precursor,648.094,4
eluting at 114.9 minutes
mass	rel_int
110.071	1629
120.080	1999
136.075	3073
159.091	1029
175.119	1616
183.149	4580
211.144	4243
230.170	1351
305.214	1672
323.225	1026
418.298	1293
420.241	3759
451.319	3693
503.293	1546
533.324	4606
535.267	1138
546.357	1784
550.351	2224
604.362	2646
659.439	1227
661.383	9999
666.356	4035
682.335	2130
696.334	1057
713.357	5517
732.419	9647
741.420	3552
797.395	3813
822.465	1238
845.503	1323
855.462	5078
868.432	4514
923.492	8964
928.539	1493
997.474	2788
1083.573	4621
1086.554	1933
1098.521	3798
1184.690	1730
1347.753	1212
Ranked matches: {"(tmtpro)-DDFLGQVDVPLYPLPTENPR": 0.90}
Modified residues: a TMTpro tag on the N-terminus
Molecular formula: C112[13C]7H182N26[15N]2O36
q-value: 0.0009
From protein: E3 ubiquitin-protein ligase NEDD4 (Nedd4, P46935)
Protein positions: 159-178
Species: Mus musculus
Measured neutral mass: 2588.347 Da
Residues the ladder does not order: L4-L11, P13-L14, P15-P19
Identified fragments: {"923.49": "y8", "713.36": "y6", "420.24": "b1", "136.08": "imm(Y)", "682.34": "b3", "120.08": "imm(F)", "1086.55": "y9", "305.21": "cleaved tag", "175.12": "y1", "535.27": "b2", "696.33": "y6-NH3"}
Probable co-eluting peptide: (tmtpro)-DLQALTEAMYTNLR/3 at m/z 648.35, with y4 503.29, b2 533.32, b3 661.38, y5 666.36, b4 732.42, y6 797.40, b5 845.50, y7 868.43, y8 997.47, y9 1098.52

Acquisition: The material is from Mus musculus. Sample conditions: material: chondrocytes; extract: total protein (unenriched); fraction: 12. Proteins were subjected to digestion with trypsin. Data acquired on Orbitrap Fusion Lumos.